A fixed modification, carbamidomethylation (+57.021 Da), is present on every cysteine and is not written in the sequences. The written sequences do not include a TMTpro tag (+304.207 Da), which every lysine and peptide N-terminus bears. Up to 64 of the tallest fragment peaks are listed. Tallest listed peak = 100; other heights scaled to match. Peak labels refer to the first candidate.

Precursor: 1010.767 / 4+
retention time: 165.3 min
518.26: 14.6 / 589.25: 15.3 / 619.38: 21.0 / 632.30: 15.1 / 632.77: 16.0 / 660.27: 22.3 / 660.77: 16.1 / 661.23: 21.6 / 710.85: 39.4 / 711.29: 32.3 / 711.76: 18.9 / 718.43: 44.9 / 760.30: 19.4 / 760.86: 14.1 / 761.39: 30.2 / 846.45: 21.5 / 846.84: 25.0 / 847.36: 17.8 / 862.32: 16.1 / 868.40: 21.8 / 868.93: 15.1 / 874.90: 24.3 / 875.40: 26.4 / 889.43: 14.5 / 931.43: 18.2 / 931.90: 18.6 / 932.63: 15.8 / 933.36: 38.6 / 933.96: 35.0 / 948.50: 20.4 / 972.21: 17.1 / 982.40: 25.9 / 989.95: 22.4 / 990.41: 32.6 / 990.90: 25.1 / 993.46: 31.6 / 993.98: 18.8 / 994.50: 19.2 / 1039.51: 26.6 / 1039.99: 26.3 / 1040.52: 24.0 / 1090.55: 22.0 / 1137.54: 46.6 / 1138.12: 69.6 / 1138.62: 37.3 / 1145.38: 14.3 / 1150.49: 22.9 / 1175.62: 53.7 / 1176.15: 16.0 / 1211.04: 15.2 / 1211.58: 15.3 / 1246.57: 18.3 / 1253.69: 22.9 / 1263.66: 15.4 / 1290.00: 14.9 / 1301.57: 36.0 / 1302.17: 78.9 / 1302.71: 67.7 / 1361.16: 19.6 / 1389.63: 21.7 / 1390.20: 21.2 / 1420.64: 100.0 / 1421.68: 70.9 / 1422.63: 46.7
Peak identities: 518.26 is y4, 589.25 is y5 +A, 660.27 is y6 +A, 761.39 is y7 +T, 889.43 is y8 +Q, 1420.64 is y13, 710.85 is y13 2+, 846.45 is y16 2+ +ATV, 874.90 is y17 2+ +G, 931.90 is y18 2+ +I, 982.40 is y19 2+ +T, 1361.16 is y26 2+, 619.38 is b3 +SVQ, 718.43 is b4 +V, 948.50 is b6 +TE, 1150.49 is b8 +SD, 1263.66 is b9 +L, 1090.55 is b18 2+, 1175.62 is b20 2+ +IG, 1246.57 is b9-NH3, 1302.71 is b10-H2O, 1137.54 is b19-H2O 2+, 1389.63 is b11-H2O or y27 2+, 1421.68 is y13 M+1
Call: SVQVTESDLGSESELLVTIGATVPTGFEQTAADEVR
Conf.: highly likely
Matched intensity: 43%
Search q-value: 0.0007
From protein: tRNA (guanine(6)-N(2))-methyltransferase THUMP3 (THUMPD3, Q9BV44)
Precursor neutral mass: 4039.039 Da
Order taken from the database: S1-Q3, T5-E6, S7-D8, S11-V17, A21-V23, P24-E28, D33-R36

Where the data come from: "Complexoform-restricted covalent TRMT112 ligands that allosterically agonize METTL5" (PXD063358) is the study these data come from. The material is from Homo sapiens. Conditions of this sample: strain: Ramos; material: cells; extract: streptavidin enrichment of probe-labelled proteins (protein-directed ABPP); method: TMT multiplex, MS3, Orbitrap; multiplexed conditions: DMSO or competitors FWG-1A, FWG-1B, FWG-2A, FWG-2B (50 µM, 3 h) followed by alkyne probes FWG-3A, FWG-3B, FWG-4A, FWG-4B (10 µM, 1 h); fraction: 06. Proteins were digested with trypsin. The spectra were recorded with CID fragmentation. Fragments were measured at unit resolution, so match them within 0.5 m/z.